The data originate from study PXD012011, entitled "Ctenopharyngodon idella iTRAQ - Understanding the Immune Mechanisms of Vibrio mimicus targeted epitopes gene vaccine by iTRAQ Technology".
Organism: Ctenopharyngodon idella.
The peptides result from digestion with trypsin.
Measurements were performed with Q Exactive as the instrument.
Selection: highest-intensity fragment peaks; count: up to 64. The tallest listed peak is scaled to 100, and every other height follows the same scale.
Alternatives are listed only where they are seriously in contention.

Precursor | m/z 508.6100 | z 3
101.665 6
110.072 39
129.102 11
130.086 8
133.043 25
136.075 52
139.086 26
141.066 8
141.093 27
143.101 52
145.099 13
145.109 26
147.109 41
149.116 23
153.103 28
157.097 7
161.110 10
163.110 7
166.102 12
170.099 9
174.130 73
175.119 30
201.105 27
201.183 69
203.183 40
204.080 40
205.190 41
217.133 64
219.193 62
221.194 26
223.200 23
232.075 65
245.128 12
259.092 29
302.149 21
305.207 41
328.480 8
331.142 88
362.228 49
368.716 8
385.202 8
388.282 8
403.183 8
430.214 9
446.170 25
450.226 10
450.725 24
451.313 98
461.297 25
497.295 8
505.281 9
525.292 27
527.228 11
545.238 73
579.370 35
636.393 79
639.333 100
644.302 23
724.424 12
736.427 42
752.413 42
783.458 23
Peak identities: 133.04 = a1; 204.08 = a2; 232.08 = b2; 302.15 = internal PFG; 331.14 = b3; 430.21 = b4; 451.31 = y1; 527.23 = b5-H2O; 545.24 = b5; 579.37 = y3; 636.39 = y4; 644.30 = b6; 783.46 = y5
Proposed peptides:
* C[Carbamidomethyl]AVVDVPFGGAK[iTRAQ8plex] (near certain, 99%)
Modifications: carbamidomethylation on C1 and an iTRAQ 8-plex tag on K12 | Chemical formula: C61[13C]7H110N17[15N]O19S | Mass error: -2.5 ppm | Share of listed intensity explained: 30% | Bond coverage: 9 of 11 | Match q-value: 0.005 | Residues whose order the peaks leave open: C1-A2, G10-A11